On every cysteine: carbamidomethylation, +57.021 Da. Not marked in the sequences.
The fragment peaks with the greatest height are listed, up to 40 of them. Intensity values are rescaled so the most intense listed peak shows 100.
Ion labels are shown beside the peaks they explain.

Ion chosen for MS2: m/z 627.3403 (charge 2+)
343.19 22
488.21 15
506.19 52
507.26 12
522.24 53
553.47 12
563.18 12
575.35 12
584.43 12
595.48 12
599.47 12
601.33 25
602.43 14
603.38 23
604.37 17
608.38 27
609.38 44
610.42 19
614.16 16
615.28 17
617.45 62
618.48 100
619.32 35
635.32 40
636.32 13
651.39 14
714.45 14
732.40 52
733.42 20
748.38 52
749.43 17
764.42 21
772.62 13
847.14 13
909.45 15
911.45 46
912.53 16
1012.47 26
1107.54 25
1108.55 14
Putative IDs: no confident match
Measured neutral mass: 1252.666 Da

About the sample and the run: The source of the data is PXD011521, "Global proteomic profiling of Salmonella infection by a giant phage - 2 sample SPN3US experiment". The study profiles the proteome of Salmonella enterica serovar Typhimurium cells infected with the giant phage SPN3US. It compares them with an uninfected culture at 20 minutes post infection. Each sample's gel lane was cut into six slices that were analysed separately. Proteins were subjected to digestion with trypsin. Mass spectrometer used: LTQ Orbitrap Velos. Low-resolution MS/MS; allow 0.5 m/z on fragment masses.